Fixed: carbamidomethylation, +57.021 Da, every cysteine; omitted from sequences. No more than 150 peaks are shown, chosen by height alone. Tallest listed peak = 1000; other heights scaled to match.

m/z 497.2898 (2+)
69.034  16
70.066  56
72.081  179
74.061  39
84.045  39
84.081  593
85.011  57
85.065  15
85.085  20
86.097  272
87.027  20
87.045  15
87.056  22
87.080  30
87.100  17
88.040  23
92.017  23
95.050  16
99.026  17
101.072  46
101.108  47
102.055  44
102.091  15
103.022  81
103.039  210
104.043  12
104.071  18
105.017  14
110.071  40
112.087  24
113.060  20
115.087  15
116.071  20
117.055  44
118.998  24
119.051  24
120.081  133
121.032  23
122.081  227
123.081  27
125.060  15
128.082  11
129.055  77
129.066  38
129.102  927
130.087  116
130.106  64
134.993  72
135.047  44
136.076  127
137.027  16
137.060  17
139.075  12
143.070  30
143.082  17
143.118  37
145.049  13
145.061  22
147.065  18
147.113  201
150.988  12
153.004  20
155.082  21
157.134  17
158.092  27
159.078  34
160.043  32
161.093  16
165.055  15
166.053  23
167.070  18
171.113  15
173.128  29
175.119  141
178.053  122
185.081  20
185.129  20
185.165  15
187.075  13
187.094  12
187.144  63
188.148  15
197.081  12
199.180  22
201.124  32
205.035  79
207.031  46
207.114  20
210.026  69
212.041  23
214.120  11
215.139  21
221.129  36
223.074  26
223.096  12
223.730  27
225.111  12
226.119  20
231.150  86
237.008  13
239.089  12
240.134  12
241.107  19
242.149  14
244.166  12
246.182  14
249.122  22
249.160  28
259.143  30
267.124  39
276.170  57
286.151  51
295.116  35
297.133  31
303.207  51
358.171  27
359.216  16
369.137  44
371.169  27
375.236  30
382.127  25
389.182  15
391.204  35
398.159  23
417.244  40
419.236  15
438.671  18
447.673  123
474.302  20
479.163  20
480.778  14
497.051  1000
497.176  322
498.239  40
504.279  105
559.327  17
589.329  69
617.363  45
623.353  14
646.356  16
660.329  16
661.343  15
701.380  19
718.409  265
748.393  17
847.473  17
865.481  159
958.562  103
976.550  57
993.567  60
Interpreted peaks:
- y1 +K, 147.113
- y2 +V, 246.182
- y3 +G, 303.207
- y4 +N, 417.244
- y5 +S, 504.279
- y6 +I, 617.363
- y7 +T, 718.409
- y8 +F, 865.481
- b2 +KF, 276.170
- b7, 748.393
- b8 +V, 847.473
- y1-H2O, 129.102
- y1-NH3, 130.087
- y7-NH3, 701.380
- b2-NH3, 259.143
- b5-H2O, 559.327
- a1, 101.108
- int(SNGV), 358.171
- imm(V), 72.081
- imm(T), 74.061
- imm(K-NH3), 84.081
- imm(L/I), 86.097
- imm(N), 87.056
- imm(F), 120.081
- imm(K-NH3) isotope, 85.085
- y1-H2O isotope, 130.106
Rank 1: KFTISNGVK
Posterior probability: 0.99
Mods: none | Formula: C45H76N12O13 | Calculated monoisotopic mass: 992.5655 Da | Precursor error: -0.4 ppm | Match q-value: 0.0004 | Precursor neutral mass: 992.565 Da | Residues the ladder does not order: none

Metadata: The study's record names Chlamydomonas reinhardtii and Saccharomyces cerevisiae. The sample: material: cell lysate; medium: full medium with 2% glucose; extract: GFP-Trap co-immunoprecipitation, on-bead tryptic digest. The peptides result from digestion with trypsin. The mass spectrometer used for acquisition was Q Exactive HF. Fragment m/z values are singly charged equivalents where a charge could be assigned, and as recorded otherwise.